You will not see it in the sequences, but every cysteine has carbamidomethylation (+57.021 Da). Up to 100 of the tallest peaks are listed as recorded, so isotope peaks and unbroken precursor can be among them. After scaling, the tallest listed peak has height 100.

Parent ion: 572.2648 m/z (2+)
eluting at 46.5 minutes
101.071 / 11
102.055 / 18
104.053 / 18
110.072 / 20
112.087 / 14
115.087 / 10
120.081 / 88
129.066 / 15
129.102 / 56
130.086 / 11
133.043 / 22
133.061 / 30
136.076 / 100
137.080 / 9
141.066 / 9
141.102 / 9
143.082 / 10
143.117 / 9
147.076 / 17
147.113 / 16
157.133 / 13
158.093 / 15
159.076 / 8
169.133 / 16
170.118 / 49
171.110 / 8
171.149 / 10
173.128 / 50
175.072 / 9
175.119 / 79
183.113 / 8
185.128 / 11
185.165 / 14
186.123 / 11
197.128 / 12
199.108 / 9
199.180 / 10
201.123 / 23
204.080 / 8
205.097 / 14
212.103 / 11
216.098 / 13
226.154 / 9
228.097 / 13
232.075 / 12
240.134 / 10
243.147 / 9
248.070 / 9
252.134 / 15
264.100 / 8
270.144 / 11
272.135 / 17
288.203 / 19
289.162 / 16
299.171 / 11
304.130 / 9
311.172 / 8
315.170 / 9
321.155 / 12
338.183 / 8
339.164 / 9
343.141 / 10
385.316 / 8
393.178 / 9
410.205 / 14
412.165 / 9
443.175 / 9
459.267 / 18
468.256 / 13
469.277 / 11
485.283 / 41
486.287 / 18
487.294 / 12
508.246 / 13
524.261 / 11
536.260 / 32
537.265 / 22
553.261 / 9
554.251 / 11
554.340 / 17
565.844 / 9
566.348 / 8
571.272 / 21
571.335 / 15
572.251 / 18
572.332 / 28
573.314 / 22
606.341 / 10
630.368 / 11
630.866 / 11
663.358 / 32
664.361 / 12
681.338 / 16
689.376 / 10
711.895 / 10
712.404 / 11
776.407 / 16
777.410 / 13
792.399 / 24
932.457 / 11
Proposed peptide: FGM[Oxidation]EGFGINR (almost certain)
Formula: C50H74N14O15S
Theoretical neutral mass: 1142.5179 Da
Precursor mass error: -2.5 ppm
Explained intensity: 23%
Bonds covered: 7 of 9
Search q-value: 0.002
Neutral mass: 1142.515 Da
Residues the ladder does not order: F1-G2, G7-I8
Fragment annotation:
- 102.06: imm. E
- 104.05: imm. M
- 112.09: imm. R-NH3
- 120.08: imm. F
- 158.09: y1-NH3
- 175.12: y1
- 205.10: b2
- 272.14: y2-NH3
- 289.16: y2
- 459.27: y4
- 606.34: y5
- 663.36: y6
- 664.36: y6 iso1
- 792.40: y7
- 932.46: y9-CH4SO

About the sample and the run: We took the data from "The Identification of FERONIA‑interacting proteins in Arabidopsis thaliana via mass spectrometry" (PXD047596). Species sampled: Arabidopsis thaliana. The proteins underwent trypsin digestion. The mass spectrometer used was Q Exactive HF-X, with HCD as the fragmentation method.